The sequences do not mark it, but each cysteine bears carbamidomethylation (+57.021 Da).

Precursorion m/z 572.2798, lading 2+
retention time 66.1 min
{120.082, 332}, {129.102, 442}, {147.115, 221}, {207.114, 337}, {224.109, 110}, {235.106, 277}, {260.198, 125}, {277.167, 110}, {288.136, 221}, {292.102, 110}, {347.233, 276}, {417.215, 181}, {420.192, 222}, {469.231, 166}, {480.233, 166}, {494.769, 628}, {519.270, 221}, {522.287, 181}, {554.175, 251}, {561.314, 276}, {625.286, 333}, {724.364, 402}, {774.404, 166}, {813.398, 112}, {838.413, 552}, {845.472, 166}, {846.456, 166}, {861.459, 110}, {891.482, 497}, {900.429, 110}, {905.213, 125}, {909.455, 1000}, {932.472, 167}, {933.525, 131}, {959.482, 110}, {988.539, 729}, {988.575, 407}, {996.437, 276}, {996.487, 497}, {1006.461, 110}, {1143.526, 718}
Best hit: FSANVM[Oxidation]MSLK (prob. 0.50); or FSANVMM[Oxidation]SLK (prob. 0.45)
The site of the modification is ambiguous.
Neutral mass: 1142.545 Da
Fragment matches, assuming the first:
y1 147.115
y2 260.198
y3 347.233
y6 724.364
y7 838.413
y8 909.455
y9 996.487
b2 235.106
b4 420.192
y1-H2O 129.102
b3-H2O 288.136
a2 207.114
immonium F 120.082

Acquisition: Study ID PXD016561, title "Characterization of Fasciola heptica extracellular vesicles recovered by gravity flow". Sample from Fasciola hepatica. Experimental condition: material: extracellular vesicles from excretory-secretory products; time: adult stage, 5 h culture; extract: gravity flow dialysis isolation. Digestion was done with trypsin.